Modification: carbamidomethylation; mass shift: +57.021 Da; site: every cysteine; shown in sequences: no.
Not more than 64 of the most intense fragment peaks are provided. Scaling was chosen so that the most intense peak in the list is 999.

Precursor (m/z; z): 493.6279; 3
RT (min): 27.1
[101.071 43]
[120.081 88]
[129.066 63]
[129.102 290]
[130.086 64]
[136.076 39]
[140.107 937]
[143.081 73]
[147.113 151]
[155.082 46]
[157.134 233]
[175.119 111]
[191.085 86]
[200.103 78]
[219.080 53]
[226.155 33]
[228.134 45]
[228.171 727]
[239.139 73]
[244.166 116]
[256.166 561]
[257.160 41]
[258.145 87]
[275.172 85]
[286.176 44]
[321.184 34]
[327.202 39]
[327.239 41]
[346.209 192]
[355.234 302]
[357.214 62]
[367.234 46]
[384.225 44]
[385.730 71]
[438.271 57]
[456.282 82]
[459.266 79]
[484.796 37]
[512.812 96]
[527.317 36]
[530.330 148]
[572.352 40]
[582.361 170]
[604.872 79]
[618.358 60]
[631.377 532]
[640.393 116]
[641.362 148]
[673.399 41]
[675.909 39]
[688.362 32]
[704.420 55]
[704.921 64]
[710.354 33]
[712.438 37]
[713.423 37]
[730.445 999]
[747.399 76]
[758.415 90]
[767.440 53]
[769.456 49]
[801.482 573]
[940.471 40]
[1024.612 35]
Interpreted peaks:
| m/z | ion |
|---|---|
| 101.07 | a2+ |
| 129.07 | b2+ |
| 129.10 | y1-H2O+ |
| 130.09 | y1-NH3+ |
| 147.11 | y1+ |
| 200.10 | b3+ |
| 226.16 | y2-H2O+ |
| 228.13 | b5++ |
| 244.17 | y2+ |
| 321.18 | y7++ |
| 327.20 | y3-H2O+ |
| 384.23 | internal-GAAK(+56.03) |
| 512.81 | y10++ |
| 604.87 | y11++ |
| 618.36 | b13++ |
| 640.39 | y12++ |
| 641.36 | y7+ |
| 675.91 | y13++ |
| 704.42 | y14++ |
| 704.92 | y14++ isotope |
| 769.46 | y8+ |
| 1024.61 | y10+ |
Ranked matches:
1. AGAAK(+56.03)AK(+56.03)KPAGATPK (confidence 0.85)
PTMs: propionylation on K5 and propionylation on K7
Elemental formula: C66H115N19O19
Theoretical neutral mass: 1477.8617 Da
Mass error: +0.1 ppm
Matched intensity: 20%
Bond coverage: 9 of 14
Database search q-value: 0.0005
From protein: Histone H1.5 (H1-5, P16401)
Residues: 126-140
Protein's organism: Homo sapiens
Order not shown by the fragments: A6-K7, P9-T13

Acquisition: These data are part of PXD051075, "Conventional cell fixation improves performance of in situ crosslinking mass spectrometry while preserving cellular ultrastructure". The study's record names Escherichia coli and Homo sapiens. Experimental condition: strain: A549; material: cells; treatment: 4% formaldehyde fixation; dose: 1 mM labeling reagent; time: 30 min labeling; medium: Ham's F-12K with 10% FBS. Peptides were produced with trypsin as the protease. Recorded with HCD fragmentation (instrument: Orbitrap Eclipse).